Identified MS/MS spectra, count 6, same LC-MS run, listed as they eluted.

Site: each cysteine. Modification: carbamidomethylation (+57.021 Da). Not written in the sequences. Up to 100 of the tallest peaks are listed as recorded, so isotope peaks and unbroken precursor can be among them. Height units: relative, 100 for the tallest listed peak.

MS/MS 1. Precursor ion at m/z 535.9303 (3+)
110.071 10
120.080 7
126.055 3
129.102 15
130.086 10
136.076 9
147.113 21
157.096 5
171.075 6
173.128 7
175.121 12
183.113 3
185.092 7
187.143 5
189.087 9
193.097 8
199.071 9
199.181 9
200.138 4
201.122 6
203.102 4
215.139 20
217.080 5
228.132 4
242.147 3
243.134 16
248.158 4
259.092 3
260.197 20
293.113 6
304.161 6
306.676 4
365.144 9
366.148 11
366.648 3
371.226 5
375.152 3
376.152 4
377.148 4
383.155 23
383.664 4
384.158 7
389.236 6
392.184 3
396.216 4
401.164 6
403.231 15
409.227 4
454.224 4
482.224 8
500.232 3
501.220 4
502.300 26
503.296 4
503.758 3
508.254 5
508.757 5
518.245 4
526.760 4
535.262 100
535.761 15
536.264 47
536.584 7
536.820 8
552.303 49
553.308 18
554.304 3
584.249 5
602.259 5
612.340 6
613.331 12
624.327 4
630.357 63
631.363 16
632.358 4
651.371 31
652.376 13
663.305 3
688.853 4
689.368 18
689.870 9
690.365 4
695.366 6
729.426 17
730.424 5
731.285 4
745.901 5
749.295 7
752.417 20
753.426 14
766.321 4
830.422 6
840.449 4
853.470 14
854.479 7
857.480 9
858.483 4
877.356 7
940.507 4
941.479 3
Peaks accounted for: y1 +R 175.121, y2 +E 304.161, y3 +V 403.231, y4 +V 502.300, y5 +Q 630.357, y6 +V 729.426, y7 +Q 857.480, b2 +IE 243.134, b4 +EE 501.220, b5 +T 602.259, b6 +M(ox) 749.295, b7 +Q 877.356, y5-18 612.340, y5-17 613.331, y5-18^2+ 306.676, y7-17 840.449, b5-18 584.249, b6-18 731.285, a2 215.139, int TM(ox)Q 377.148, y5 isotope 631.363, y6 isotope 730.424, y7 isotope 858.483
Peptide: IEEETM(ox)QVQVVER
Confidence in the match: 0.99
Other possibilities: nothing close
Probable co-eluting peptide: ESTTVYELK (2+, m/z 535.28): y1 147.113, b2 217.080, y2 260.197, y3 389.236, b5 518.245, y4 552.303, y5 651.371, y6 752.417, y7 853.470

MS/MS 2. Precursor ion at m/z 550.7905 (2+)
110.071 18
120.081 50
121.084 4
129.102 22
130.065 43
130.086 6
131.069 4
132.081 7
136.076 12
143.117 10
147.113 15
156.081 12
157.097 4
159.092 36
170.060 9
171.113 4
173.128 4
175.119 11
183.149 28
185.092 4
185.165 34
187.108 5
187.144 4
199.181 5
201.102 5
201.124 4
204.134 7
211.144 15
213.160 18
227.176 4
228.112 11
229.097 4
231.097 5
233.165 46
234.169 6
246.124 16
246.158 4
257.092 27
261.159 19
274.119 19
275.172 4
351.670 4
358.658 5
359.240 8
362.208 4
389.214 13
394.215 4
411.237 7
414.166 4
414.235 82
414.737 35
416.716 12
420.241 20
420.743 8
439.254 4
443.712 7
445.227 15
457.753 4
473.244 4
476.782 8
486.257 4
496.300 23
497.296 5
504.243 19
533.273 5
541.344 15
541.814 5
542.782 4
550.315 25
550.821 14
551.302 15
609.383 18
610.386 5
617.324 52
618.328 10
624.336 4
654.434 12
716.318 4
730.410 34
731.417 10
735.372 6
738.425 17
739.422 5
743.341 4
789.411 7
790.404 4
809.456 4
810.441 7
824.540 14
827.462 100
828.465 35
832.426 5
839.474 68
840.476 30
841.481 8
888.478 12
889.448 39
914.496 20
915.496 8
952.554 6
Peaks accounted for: y1 +K 147.113, y2 +G 204.134, y3 +A 275.172, y4 +N 389.214, y5 +D 504.243, y6 +L 617.324, y7 +L 730.410, y8 +P 827.462, y8^2+ 414.235, y9 +S 914.496, y9^2+ 457.753, b2 +WS 274.119, y1-18 129.102, y1-17 130.086, y2-17 187.108, y8-18 809.456, y8-17 810.441, a2 246.124, int PLLD 439.254, int PLLDNA 624.336, immonium W 159.092, y8^2+ isotope 414.737, y6 isotope 618.328, y7 isotope 731.417, y8 isotope 828.465, y9 isotope 915.496
Peptide: WSPLLDNAGK
Confidence in the match: 0.99
Other possibilities: nothing close
Probable co-eluting peptide: FLTEIHLAR (2+, m/z 550.32): y1 175.119, y2 246.158, b2 261.159, y3 359.240, b3 362.208, y4 496.300, y5 609.383, y6 738.425, y7 839.474, y8 952.554

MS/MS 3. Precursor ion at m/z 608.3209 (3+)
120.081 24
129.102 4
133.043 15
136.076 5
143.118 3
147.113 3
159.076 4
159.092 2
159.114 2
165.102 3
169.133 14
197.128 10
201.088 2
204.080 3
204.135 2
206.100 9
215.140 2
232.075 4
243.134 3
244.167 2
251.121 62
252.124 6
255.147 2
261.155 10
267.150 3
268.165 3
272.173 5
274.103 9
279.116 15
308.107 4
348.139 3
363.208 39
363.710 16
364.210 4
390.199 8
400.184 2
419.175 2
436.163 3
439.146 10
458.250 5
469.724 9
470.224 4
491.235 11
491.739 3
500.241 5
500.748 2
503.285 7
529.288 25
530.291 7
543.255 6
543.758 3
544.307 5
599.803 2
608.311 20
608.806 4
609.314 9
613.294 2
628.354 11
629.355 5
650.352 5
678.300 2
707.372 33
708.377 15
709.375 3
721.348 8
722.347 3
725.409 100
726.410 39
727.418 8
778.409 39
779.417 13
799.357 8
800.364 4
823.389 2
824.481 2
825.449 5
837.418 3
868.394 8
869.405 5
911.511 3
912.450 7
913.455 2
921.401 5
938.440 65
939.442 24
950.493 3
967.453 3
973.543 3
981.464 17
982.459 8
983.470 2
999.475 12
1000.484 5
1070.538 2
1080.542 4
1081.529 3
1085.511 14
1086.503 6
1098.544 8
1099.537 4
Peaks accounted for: y2 +PR 272.173, y3 +W 458.250, y4 +A 529.288, y5 +V 628.354, y6 +P 725.409, y6^2+ 363.208, y7 +V 824.481, y8 +S 911.511, b2 +TG 159.076, b3 +D 274.103, b6 +PNK 613.294, b8 +GE 799.357, b8^2+ 400.184, b9 +L 912.450, b10 +S 999.475, b10^2+ 500.241, b11 +V 1098.544, y2-17 255.147, b10-18 981.464, b10-18^2+ 491.235, b11-18 1080.542, int PVA 268.165, immonium W 159.092, y6^2+ isotope 363.710, y6^2+ 2nd isotope 364.210, b10-18^2+ isotope 491.739, y4 isotope 530.291, y5 isotope 629.355, y6 isotope 726.410, y6 2nd isotope 727.418, b8 isotope 800.364, b9 isotope 913.455, b10-18 isotope 982.459, b10-18 2nd isotope 983.470, b10 isotope 1000.484
Peptide: TGDPNKGELSVPVAWPR
Confidence in the match: 0.99
Other possibilities: nothing close

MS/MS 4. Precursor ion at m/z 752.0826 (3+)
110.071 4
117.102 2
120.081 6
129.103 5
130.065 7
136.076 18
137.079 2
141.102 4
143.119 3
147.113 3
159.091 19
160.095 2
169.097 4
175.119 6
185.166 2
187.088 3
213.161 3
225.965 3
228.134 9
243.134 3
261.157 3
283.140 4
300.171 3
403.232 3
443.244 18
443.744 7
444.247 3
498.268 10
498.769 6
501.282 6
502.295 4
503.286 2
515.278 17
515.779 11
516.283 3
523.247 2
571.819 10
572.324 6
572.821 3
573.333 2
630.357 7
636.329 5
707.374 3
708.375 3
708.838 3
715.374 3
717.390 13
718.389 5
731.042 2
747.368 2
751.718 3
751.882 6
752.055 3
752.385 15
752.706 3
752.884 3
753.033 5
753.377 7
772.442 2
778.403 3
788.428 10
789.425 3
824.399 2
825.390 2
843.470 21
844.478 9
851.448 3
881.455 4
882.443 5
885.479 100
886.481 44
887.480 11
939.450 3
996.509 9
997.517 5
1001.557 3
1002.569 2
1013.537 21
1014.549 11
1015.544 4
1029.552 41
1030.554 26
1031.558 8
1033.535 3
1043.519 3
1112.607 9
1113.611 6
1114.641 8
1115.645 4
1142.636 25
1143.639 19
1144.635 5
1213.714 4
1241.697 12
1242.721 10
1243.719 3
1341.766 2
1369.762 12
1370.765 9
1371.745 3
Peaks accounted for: y1 +R 175.119, y3 +VE 403.232, y4 +V 502.295, y6 +GA 630.357, y7 +S 717.390, y8 +A 788.428, y9 +P 885.479, y9^2+ 443.244, y10 +Q 1013.537, y11 +V 1112.607, b6 772.442, b7 +A 843.470, b8 +W 1029.552, b8^2+ 515.278, b9 +I 1142.636, b9^2+ 571.819, b10 +V 1241.697, b11 +Q 1369.762, y10-17 996.509, y10-18^2+ 498.268, a8 1001.557, a9 1114.641, a10 1213.714, a11 1341.766, int PA-28 141.102, int PA 169.097, int IV-28 185.166, int IV 213.161, int VQ 228.134, int WI 300.171, immonium Y 136.076, immonium W 159.091, immonium Y isotope 137.079, immonium W isotope 160.095, y9^2+ isotope 443.744, y9^2+ 2nd isotope 444.247, y10-18^2+ isotope 498.769, b8^2+ isotope 515.779, b8^2+ 2nd isotope 516.283, b9^2+ isotope 572.324, b9^2+ 2nd isotope 572.821, y7 isotope 718.389, y8 isotope 789.425, b7 isotope 844.478, y9 isotope 886.481, y9 2nd isotope 887.480, y10-17 isotope 997.517, a8 isotope 1002.569, y10 isotope 1014.549, y10 2nd isotope 1015.544, b8 isotope 1030.554, b8 2nd isotope 1031.558, y11 isotope 1113.611, a9 isotope 1115.645, b9 isotope 1143.639, b9 2nd isotope 1144.635, b11 isotope 1370.765
Peptide: LIRPEYAWIVQPASGAVVER
Confidence in the match: 0.99
Other possibilities: nothing close

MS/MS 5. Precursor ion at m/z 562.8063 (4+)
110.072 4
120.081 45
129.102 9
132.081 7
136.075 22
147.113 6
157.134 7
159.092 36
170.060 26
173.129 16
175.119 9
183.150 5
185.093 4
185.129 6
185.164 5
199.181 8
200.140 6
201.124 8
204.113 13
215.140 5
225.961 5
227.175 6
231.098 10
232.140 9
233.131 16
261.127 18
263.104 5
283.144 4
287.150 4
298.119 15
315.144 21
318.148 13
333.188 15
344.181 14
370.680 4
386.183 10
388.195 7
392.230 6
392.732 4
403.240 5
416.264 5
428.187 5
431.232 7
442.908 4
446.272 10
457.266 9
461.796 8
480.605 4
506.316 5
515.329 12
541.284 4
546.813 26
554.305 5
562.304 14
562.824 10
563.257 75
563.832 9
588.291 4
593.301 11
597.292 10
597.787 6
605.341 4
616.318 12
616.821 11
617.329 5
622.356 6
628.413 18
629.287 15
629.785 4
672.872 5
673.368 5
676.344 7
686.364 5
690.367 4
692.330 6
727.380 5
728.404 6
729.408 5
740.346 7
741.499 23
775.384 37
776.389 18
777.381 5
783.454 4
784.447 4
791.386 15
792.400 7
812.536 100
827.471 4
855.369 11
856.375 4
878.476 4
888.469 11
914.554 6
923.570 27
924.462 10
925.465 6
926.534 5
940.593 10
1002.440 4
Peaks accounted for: y1 +K 147.113, y6 775.384, y6^2+ 388.195, y7 +I 888.469, y10^2+ +TEI 616.318, y11^2+ +L 672.872, b2 +LA 185.129, b6 692.330, b7 +V 791.386, y1-18 129.102, a2 157.134, immonium H 110.072, immonium Y 136.075, y10^2+ isotope 616.821, y11^2+ isotope 673.368, y6 isotope 776.389
Peptide: LAQSEYVLLTEIIPEHHQK
Confidence in the match: 0.99
Other possibilities: nothing close

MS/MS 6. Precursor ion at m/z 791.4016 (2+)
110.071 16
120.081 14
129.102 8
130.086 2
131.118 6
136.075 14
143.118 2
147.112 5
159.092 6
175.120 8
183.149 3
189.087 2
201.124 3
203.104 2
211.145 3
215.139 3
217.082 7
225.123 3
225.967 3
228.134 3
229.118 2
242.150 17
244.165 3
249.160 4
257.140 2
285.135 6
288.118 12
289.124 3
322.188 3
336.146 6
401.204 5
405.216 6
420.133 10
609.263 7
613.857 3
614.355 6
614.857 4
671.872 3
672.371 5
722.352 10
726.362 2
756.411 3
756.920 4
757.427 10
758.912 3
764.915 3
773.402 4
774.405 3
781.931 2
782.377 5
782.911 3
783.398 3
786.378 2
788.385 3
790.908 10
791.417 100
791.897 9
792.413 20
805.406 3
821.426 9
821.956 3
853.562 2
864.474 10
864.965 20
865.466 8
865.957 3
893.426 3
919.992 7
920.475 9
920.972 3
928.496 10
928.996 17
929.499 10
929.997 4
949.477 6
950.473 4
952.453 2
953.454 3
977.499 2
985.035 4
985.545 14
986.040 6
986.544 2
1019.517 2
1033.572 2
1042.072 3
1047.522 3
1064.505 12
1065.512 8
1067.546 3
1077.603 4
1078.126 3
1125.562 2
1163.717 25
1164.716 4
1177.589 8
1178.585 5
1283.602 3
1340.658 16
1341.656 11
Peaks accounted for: y1 +R 175.120, y5 609.263, y6 +I 722.352, y7 +V 821.426, y8 +Q 949.477, y9 +D 1064.505, y10 +L 1177.589, y11 +Y 1340.658, b2 +LQ 242.150, b3 +Y 405.216, b2-17 225.123, immonium Y 136.075, y8 isotope 950.473, y9 isotope 1065.512, y10 isotope 1178.585, y11 isotope 1341.656
Peptide: LQYLDQVISESMR
Confidence in the match: 0.99
Other possibilities: nothing close

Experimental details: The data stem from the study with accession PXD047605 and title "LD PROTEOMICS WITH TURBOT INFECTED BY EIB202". Biological source: Scophthalmus maximus. Turbot were injected intraperitoneally with PBS, live Edwardsiella piscicida EIB202, or inactivated EIB202 to test how immune stimulation changes the liver lipid droplet proteome. Liver lipid droplets were isolated 48 hours after injection and analysed by label-free quantitative proteomics. Conditions of this sample: material: liver lipid droplets; time: 48 hours post-injection; treatment: PBS injection (control). Digested with trypsin. Fragmentation by HCD; spectra measured on Q Exactive HF.